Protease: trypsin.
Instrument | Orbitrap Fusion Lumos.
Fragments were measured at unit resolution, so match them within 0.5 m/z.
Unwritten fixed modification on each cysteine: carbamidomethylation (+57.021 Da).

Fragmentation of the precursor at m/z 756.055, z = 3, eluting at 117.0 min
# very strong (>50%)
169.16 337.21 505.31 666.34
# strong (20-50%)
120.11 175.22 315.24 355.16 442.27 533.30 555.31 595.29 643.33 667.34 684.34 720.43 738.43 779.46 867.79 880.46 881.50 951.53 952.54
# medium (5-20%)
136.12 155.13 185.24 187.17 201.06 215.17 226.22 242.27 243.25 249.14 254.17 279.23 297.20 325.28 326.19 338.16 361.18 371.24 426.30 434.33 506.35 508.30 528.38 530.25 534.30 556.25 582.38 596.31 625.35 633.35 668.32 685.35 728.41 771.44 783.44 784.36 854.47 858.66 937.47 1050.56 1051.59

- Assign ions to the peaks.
  175.22 y1 +R, 361.18 y2 +W, 508.30 y3 +F, 595.29 y4 +S, 666.34 y5 +A, 779.46 y6 +I, 880.46 y7 +T, 951.53 y8 +A, 1050.56 y9 +V, 867.79 y16++, 337.21 b3 +[Gln->pyro-Glu]-QPQ, 169.16 b3++, 434.33 b4 +P, 533.30 b5 +V, 505.31 a5, 120.11 imm. F, 534.30 b5 isotope, 596.31 y4 isotope, 667.34 y5 isotope, 881.50 y7 isotope, 952.54 y8 isotope, 1051.59 y9 isotope

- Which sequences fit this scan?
  [Gln->pyro-Glu]-QPQPVPGVTAEEVATIASFWR
Confidence: confident
Runners-up: none close

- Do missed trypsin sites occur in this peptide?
  None were missed.

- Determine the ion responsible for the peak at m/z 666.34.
  Peak m/z 666.34 -> y5: the last 5 residues (ASFWR), charge 1+.

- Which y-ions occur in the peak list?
  y1, y2, y3, y4, y5, y6, y7, y8, y9 and y16.

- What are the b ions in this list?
  b3, b4 and b5.